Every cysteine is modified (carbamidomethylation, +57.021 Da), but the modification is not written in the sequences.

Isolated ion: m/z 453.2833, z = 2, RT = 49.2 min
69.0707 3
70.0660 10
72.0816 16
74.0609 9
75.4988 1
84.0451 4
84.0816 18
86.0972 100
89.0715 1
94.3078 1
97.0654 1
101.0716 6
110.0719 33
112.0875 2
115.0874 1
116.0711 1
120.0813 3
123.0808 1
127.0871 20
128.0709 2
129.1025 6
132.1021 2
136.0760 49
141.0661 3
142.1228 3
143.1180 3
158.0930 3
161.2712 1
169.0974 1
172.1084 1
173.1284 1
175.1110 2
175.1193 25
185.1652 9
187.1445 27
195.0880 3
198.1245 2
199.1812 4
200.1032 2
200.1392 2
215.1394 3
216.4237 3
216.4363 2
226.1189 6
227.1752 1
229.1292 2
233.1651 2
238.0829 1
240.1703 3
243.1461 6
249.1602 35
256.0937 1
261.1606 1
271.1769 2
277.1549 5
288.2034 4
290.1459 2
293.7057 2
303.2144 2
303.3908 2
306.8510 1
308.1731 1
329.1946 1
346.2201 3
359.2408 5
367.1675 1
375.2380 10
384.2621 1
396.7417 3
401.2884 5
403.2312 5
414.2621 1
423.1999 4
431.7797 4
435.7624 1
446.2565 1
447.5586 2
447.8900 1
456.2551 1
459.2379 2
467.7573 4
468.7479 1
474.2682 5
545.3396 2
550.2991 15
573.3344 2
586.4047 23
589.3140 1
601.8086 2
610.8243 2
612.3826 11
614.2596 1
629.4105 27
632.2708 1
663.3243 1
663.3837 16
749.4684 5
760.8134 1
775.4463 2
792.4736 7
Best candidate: LYGK(carb)LIR [probable]
PTMs: carbamylation on K4; Molecular formula: C42H72N12O10; Monoisotopic mass: 904.5494 Da; Mass error: +2.9 ppm; Intensity explained: 44%; Bond coverage: 5 of 6; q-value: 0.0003; Precursor neutral mass: 904.552 Da; Order taken from the database: G3-K4
Fragment assignments: imm L/I (86.0972), imm Y (136.0760), a_2 (249.1602), y_5 (629.4105), y_1 (175.1193), y_5-NH3 (612.3826), y_6 (792.4736), y_3 (401.2884), b_2 (277.1549), y_2 (288.2034), int LI-CO (199.1812), y_1-NH3 (158.0930), y_6²⁺ (396.7417), y_6-NH3 (775.4463), imm R-NH3 (112.0875), int GK(carb) (229.1292), y_2-NH3 (271.1769), y_3-NH3 (384.2621), int LI (227.1752)

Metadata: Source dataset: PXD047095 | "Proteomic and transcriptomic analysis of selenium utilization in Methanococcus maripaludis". The sample was taken from Methanococcus maripaludis. The study asks which genes and proteins of the methanogenic archaeon Methanococcus maripaludis respond to selenium supply. Five replicate cultures grown with selenite (culture 0) were serially passaged eight times in selenium-free medium (cultures 1 to 8), and the proteome and transcriptome of selenium-adequate and selenium-depleted cells were compared. Selenium sources and putative transporter mutants were further tested with a reporter strain. Experimental condition: strain: JJ (DSM 2067); genome: CP026606; material: cells; medium: McSe medium. Enzyme: trypsin. Which instrument and fragmentation? Q Exactive and HCD.